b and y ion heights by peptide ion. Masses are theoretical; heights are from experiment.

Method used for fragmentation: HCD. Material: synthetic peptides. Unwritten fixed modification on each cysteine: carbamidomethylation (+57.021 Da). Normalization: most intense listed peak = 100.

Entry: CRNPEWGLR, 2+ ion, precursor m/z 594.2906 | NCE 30
* 1013.462 ... 43 b8
* 900.378 ... 53 b7
* 871.442 ... 62 y7
* 843.357 ... 19 b6
* 757.399 ... 94 y6
* 657.277 ... 76 b5
* 531.304 ... 90 y4
* 431.182 ... 21 b3
* 175.119 ... 100 y1

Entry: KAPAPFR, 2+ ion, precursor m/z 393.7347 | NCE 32
* 658.367 ... 27 y6
* 587.330 ... 100 y5
* 490.277 ... 13 y4
* 419.240 ... 39 y3
* 294.169 ... 21 y5++
* 200.139 ... 6 b2
* 175.119 ... 16 y1

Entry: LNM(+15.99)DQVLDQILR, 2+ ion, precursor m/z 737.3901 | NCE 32
* 1360.689 ... 1 y11
* 1246.646 ... 10 y10
* 1099.611 ... 44 y9
* 1073.493 ... 1 b9
* 984.584 ... 28 y8
* 945.435 ... 1 b8
* 856.525 ... 57 y7
* 830.408 ... 1 b7
* 757.457 ... 100 y6
* 717.324 ... 4 b6
* 680.848 ... 3 y11++
* 644.373 ... 50 y5
* 623.827 ... 4 y10++
* 618.255 ... 5 b5
* 529.346 ... 38 y4
* 490.197 ... 16 b4
* 401.287 ... 13 y3
* 379.232 ... 1 y6++
* 375.170 ... 7 b3
* 288.203 ... 19 y2
* 228.134 ... 22 b2
* 175.119 ... 20 y1

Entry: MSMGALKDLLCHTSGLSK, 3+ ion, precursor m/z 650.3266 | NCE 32
* 1230.615 ... 27 y11
* 1002.504 ... 22 y9
* 947.469 ... 25 b9
* 909.466 ... 100 y17++
* 889.420 ... 49 y8
* 865.950 ... 59 y16++
* 834.385 ... 18 b8
* 800.430 ... 83 y15++
* 771.919 ... 32 y14++
* 736.401 ... 40 y13++
* 729.389 ... 40 y7
* 679.858 ... 52 y12++
* 592.330 ... 23 y6
* 491.282 ... 29 y5
* 445.213 ... 31 y8++
* 404.250 ... 14 y4
* 365.198 ... 18 y7++
* 234.145 ... 31 y2
* 219.080 ... 53 b2
* 147.113 ... 60 y1

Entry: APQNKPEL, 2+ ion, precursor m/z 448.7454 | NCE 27
* 825.446 ... 3 y7
* 765.389 ... 2 b7
* 728.394 ... 13 y6
* 636.346 ... 1 b6
* 600.335 ... 10 y5
* 539.294 ... 1 b5
* 486.292 ... 3 y4
* 413.227 ... 100 y7++
* 411.199 ... 1 b4
* 383.198 ... 3 b7++
* 364.701 ... 2 y6++
* 358.197 ... 8 y3
* 318.677 ... 1 b6++
* 297.156 ... 1 b3
* 261.145 ... 1 y2
* 169.097 ... 7 b2
* 132.102 ... 3 y1